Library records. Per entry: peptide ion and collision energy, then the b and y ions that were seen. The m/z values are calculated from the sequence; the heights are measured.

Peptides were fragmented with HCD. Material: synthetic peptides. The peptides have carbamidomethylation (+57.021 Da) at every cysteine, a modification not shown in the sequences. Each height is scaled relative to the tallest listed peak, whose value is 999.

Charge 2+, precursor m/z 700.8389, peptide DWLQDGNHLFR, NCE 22
302.114|999 [b2]
322.187|400 [y2]
415.198|400 [b3]
493.744|200 [y8^2]
550.286|999 [y9^2]
643.325|799 [y10^2]
743.395|599 [y6]
858.422|599 [y7]
986.480|799 [y8]
1099.564|400 [y9]

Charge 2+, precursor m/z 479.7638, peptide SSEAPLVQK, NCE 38
147.113|260 [y1]
175.071|440 [b2]
275.171|470 [y2]
292.692|240 [y5^2]
304.114|150 [b3]
374.240|569 [y3]
375.151|20 [b4]
472.204|10 [b5]
487.324|190 [y4]
584.377|999 [y5]
585.288|20 [b6]
655.414|390 [y6]
784.456|110 [y7]
871.488|20 [y8]

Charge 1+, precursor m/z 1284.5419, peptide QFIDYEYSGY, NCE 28
239.103|182 [y2]
276.134|908 [b2]
326.135|295 [y3]
389.218|749 [b3]
489.198|431 [y4]
504.245|681 [b4]
667.309|659 [b5]
781.304|227 [y6]
796.351|999 [b6]
959.415|522 [b7]

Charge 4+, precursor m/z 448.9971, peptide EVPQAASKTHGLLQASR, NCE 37
175.119|420 [y1]
262.151|260 [y2]
333.188|509 [y3]
441.251|250 [y8^2]
461.247|380 [y4]
491.775|50 [y9^2]
522.290|60 [y15^3]
574.331|629 [y5]
599.339|150 [y11^2]
634.857|130 [y12^2]
670.376|320 [y13^2]
687.415|559 [y6]
744.436|999 [y7]
881.495|549 [y8]
982.543|390 [y9]
1110.638|50 [y10]
1268.707|60 [y12]

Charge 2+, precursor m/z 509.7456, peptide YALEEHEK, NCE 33
147.113|136 [y1]
235.108|681 [b2]
276.155|102 [y2]
348.192|45 [b3]
392.695|204 [y6^2]
413.214|238 [y3]
428.214|102 [y7^2]
477.234|11 [b4]
542.257|238 [y4]
671.299|443 [y5]
743.336|23 [b6]
784.384|999 [y6]
855.421|590 [y7]
872.378|11 [b7]

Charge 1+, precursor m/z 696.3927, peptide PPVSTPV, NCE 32
195.113|120 [b2]
215.139|290 [y2]
294.181|529 [b3]
316.187|60 [y3]
381.213|400 [b4]
482.261|999 [b5]
579.314|30 [b6]
599.340|180 [y6]

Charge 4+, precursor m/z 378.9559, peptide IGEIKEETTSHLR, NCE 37
171.113|80 [b2]
175.119|689 [y1]
213.135|320 [y3^2]
256.651|170 [y4^2]
271.171|100 [b5^2]
288.203|599 [y2]
300.155|80 [b3]
307.174|90 [y5^2]
357.698|40 [y6^2]
367.528|20 [y9^3]
405.223|10 [y10^3]
422.220|20 [y7^2]
425.262|579 [y3]
486.741|20 [y8^2]
512.294|999 [y4]
550.788|140 [y9^2]
613.342|539 [y5]
670.377|60 [b6]
714.389|420 [y6]
843.432|370 [y7]
972.474|430 [y8]
1100.569|20 [y9]

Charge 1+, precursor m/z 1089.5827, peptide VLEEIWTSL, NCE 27
213.160|90 [b2]
219.134|40 [y2]
320.182|50 [y3]
342.202|150 [b3]
471.245|999 [b4]
506.261|360 [y4]
584.329|919 [b5]
619.345|100 [y5]
748.388|40 [y6]
770.408|749 [b6]
871.456|490 [b7]
877.430|30 [y7]
958.488|140 [b8]

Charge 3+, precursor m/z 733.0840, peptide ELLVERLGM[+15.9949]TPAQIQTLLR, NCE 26
175.119|119 [y1]
243.134|522 [b2]
288.203|104 [y2]
356.218|194 [b3]
401.287|45 [y3]
427.261|45 [b7^2]
436.272|45 [y7^2]
455.286|104 [b4]
502.335|253 [y4]
520.317|522 [y9^2]
529.289|60 [b9^2]
570.840|104 [y10^2]
579.813|89 [b10^2]
630.393|597 [y5]
672.869|60 [y12^2]
727.887|89 [b13^2]
729.411|45 [y13^2]
740.430|30 [b6]
743.477|447 [y6]
784.429|30 [b14^2]
807.461|179 [y14^2]
853.514|89 [b7]
871.536|447 [y7]
871.983|686 [y15^2]
910.536|60 [b8]
921.517|879 [y16^2]
942.573|149 [y8]
978.059|999 [y17^2]
1039.626|552 [y9]
1057.571|75 [b9]
1158.619|239 [b10]
1326.709|60 [b12]

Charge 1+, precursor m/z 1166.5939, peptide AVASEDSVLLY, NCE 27
171.113|78 [b2]
242.150|130 [b3]
295.165|65 [y2]
329.182|143 [b4]
408.249|26 [y3]
458.225|156 [b5]
573.251|363 [b6]
660.284|934 [b7]
759.352|999 [b8]
872.436|921 [b9]

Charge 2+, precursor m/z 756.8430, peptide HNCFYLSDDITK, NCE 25
147.113|220 [y1]
248.160|589 [y2]
252.109|999 [b2]
361.245|260 [y3]
412.140|170 [b3]
418.181|20 [b6^2]
461.697|20 [b7^2]
476.271|310 [y4]
559.208|170 [b4]
576.724|50 [b9^2]
591.298|110 [y5]
631.292|20 [y10^2]
678.330|380 [y6]
683.790|170 [b11^2]
688.314|150 [y11^2]
722.271|280 [b5]
791.415|320 [y7]
835.356|310 [b6]
922.388|60 [b7]
954.478|340 [y8]
1037.415|250 [b8]
1101.546|320 [y9]
1152.442|480 [b9]
1261.577|809 [y10]
1265.526|390 [b10]
1366.573|180 [b11]
1375.620|669 [y11]

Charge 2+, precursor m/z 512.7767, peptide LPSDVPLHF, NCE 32
166.086|60 [y1]
211.144|110 [b2]
298.176|10 [b3]
303.145|350 [y2]
413.203|40 [b4]
416.229|30 [y3]
430.237|30 [b8^2]
456.235|999 [y8^2]
512.271|70 [b5]
513.282|579 [y4]
609.324|140 [b6]
612.350|180 [y5]
722.408|60 [b7]
727.377|160 [y6]
814.409|519 [y7]
911.462|180 [y8]

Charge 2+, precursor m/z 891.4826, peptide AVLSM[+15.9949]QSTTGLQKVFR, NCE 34
171.113|529 [b2]
175.119|320 [y1]
284.197|170 [b3]
322.187|340 [y2]
371.229|150 [b4]
421.256|290 [y3]
518.264|30 [b5]
525.309|30 [y9^2]
549.351|250 [y4]
568.825|60 [y10^2]
632.854|90 [y11^2]
646.323|40 [b6]
677.409|320 [y5]
706.372|110 [y12^2]
749.888|140 [y13^2]
790.493|120 [y6]
806.430|120 [y14^2]
847.515|599 [y7]
948.562|549 [y8]
1049.610|649 [y9]
1136.642|999 [y10]
1264.701|619 [y11]
1498.768|100 [y13]
1611.852|30 [y14]

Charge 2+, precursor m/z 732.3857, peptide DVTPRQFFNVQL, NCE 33
132.102|189 [y1]
215.103|837 [b2]
260.160|594 [y2]
316.150|364 [b3]
359.229|81 [y3]
422.719|81 [b7^2]
496.253|122 [b8^2]
553.275|216 [b9^2]
569.304|95 [b5]
602.809|230 [b10^2]
697.363|122 [b6]
844.431|310 [b7]
991.500|405 [b8]
1105.542|999 [b9]
1148.621|216 [y9]
1204.611|500 [b10]
1249.669|54 [y10]
1332.670|40 [b11]